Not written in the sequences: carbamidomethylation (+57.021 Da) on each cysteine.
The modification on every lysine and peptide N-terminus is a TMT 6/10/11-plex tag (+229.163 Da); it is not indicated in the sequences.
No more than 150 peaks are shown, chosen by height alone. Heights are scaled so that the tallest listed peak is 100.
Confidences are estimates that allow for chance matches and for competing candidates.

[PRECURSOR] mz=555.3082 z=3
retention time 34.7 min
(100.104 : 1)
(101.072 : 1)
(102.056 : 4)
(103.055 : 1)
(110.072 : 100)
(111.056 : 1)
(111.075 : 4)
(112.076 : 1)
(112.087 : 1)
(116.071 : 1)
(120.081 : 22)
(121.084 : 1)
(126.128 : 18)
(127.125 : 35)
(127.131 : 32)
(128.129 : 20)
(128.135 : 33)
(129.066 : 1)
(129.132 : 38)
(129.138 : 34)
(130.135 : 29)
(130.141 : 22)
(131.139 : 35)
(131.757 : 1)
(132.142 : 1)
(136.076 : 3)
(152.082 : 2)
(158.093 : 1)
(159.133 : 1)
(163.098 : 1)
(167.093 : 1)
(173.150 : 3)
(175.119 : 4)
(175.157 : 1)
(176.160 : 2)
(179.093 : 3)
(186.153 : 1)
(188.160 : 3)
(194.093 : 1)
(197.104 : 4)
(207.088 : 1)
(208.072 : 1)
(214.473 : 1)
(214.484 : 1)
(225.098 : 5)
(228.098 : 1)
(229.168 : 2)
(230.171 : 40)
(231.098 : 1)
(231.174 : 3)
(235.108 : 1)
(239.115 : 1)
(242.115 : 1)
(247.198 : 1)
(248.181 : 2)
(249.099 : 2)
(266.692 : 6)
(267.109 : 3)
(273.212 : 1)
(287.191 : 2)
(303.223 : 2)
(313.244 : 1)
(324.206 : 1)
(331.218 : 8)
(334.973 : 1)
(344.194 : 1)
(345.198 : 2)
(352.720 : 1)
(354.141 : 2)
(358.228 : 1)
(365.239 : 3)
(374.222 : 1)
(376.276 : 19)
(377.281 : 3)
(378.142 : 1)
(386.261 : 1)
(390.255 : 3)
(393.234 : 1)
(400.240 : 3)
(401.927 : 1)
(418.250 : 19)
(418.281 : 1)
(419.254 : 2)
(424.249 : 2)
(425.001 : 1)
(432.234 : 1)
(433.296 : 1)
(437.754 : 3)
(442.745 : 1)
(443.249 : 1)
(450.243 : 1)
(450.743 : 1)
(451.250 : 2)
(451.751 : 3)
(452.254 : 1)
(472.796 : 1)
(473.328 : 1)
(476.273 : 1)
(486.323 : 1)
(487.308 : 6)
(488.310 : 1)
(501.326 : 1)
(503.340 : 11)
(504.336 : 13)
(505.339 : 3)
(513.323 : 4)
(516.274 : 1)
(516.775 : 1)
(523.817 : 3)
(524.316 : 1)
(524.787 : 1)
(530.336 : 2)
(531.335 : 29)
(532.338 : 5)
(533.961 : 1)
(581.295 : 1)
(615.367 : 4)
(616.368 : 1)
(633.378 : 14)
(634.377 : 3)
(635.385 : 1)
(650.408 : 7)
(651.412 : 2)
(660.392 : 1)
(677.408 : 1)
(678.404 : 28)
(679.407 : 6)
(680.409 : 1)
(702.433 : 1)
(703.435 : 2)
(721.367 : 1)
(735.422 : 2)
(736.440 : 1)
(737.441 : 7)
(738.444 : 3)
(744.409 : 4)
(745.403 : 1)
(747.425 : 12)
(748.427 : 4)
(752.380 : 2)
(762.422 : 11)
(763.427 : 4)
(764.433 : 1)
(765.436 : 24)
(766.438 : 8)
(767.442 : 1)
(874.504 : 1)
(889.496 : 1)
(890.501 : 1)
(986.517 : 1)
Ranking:
#1 TSLFSHEEQK, probability 99%
Mods: only the fixed ones | Molecular formula: C68[13C]8H120N16[15N]2O23 | Monoisotopic mass: 1662.8983 Da | Precursor mass error: +2.7 ppm | Backbone bonds with an ion: 9 of 9 | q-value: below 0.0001 | Source protein: Cardiomyopathy-associated protein 5 (Cmya5, Q70KF4) | Position in protein: 312-321 | Taxon: Mus musculus | Neutral mass: 1662.903 Da | Order not fixed by the main ion series: none
Interpreted peaks: 110.072 immonium H, 230.171 cleaved tag, 129.132 reporter ion, 131.139 reporter ion, 127.125 reporter ion, 129.138 reporter ion, 128.135 reporter ion, 127.131 reporter ion, 531.335 b3, 130.135 reporter ion, 678.404 b4, 765.436 b5, 130.141 reporter ion, 120.081 immonium F, 128.129 reporter ion, 376.276 y1, 418.250 b2, 126.128 reporter ion, 633.378 y3, 504.336 y2, 747.425 b5-H2O, 503.340 a3, 762.422 y4, 766.438 b5 iso1, 331.218 b1, 737.441 a5, 650.408 a4, 487.308 y2-NH3, 679.407 b4 iso1, 532.338 b3 iso1, 225.098 SH internal, 197.104 SH-CO internal, 748.427 b5-H2O iso1, 615.367 y3-H2O, 111.075 immonium H iso1, 744.409 y4-H2O, 763.427 y4 iso1, 102.056 immonium E, 513.323 b3-H2O, 377.281 y1 iso1, 634.377 y3 iso1, 738.444 a5 iso1, 451.751 b6++, 505.339 y2 iso1, 267.109 HE internal, 400.240 b2-H2O, 231.174 cleaved tag iso1, 390.255 a2, 419.254 b2 iso1, 249.099 HE-H2O internal, 303.223 a1, 651.412 a4 iso1, 354.141 SHE internal, 239.115 HE-CO internal, 442.745 b6-H2O++, 764.433 y4 iso2, 101.072 immonium Q, 616.368 y3-H2O iso1, 767.442 b5 iso2, 207.088 SH-H2O internal, 680.409 b4 iso2, 986.517 y6, 121.084 immonium F iso1, 516.274 b7++, 486.323 y2-H2O, 450.243 y5++, 443.249 b6-H2O++ iso1, 488.310 y2-NH3 iso1, 516.775 b7++ iso1, 452.254 b6++ iso1, 635.385 y3 iso2, 235.108 FS internal, 450.743 y5++ iso1, 660.392 b4-H2O, 132.142 reporter ion iso1

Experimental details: Origin (species): Mus musculus. Sample conditions: material: skeletal muscle. Proteins were cut into peptides with trypsin. Mass spectrometer used: Q Exactive HF.